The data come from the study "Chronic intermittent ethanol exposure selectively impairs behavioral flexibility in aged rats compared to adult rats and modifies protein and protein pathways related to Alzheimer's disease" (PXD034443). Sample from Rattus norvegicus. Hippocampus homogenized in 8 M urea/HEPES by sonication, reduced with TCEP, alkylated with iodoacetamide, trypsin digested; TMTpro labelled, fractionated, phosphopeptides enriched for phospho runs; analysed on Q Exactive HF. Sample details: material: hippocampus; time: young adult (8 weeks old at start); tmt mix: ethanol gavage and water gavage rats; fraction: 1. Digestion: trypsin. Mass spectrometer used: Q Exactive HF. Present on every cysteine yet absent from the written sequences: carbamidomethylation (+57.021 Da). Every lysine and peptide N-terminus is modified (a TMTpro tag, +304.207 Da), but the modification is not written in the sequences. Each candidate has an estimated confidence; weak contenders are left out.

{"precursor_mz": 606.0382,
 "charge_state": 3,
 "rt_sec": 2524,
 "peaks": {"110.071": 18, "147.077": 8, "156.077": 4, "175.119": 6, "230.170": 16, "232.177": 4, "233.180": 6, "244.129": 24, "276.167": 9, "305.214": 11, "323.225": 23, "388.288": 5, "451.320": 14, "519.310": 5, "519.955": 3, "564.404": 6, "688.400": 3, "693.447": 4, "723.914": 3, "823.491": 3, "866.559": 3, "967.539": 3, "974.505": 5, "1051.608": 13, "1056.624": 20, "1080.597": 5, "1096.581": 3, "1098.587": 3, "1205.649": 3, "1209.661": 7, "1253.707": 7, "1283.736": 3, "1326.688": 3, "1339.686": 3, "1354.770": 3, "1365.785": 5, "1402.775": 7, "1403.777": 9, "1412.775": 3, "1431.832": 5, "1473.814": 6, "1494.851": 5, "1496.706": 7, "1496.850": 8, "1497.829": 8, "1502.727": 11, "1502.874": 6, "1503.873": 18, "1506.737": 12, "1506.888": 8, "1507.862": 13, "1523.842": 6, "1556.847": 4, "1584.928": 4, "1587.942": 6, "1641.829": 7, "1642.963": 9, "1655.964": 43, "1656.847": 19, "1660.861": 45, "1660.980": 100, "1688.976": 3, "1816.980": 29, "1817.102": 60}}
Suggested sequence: EKEQEIK
Match confidence: probable, 90%
Molecular formula: C62[13C]21H141N13[15N]6O24 | Calculated monoisotopic mass: 1815.0923 Da | Intensity explained: 6% | Source protein: HECT and RLD domain containing E3 ubiquitin protein ligase family member 1 (Herc1, A0A0G2JTT6) | Location: 2006-2012 | Order taken from the database: E1-K2, E3-Q4
Annotation: 451.320 y1; 564.404 y2; 693.447 y3; 866.559 b2; 1365.785 b6; 305.214 tag ion